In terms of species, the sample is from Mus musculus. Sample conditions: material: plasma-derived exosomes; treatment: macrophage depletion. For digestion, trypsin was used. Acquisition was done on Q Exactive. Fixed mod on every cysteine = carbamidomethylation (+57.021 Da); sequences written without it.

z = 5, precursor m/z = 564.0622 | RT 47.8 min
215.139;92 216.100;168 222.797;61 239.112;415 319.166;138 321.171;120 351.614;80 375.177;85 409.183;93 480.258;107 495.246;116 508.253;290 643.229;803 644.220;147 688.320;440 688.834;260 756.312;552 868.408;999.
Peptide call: THSDSDILTNIEDPSSHVPEFSSSSK, 0.90
Mods: none
Molecular formula: C118H182N32O48
Error: -1.4 ppm
Explained intensity: 79%
Backbone bonds with an ion: 7 of 25
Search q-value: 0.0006
Stretches of unproven order: T1-H2, S3-D6, L8-D13, P14-V18, P19-F21, S24-K26
Annotation:
  215.139 internal LT
  239.112 b2+
  321.171 y3+
  409.183 internal PSSH
  495.246 y5+
  508.253 internal PSSHV
  643.229 b6+
  688.320 y13++
  756.312 b7+
  868.408 y8+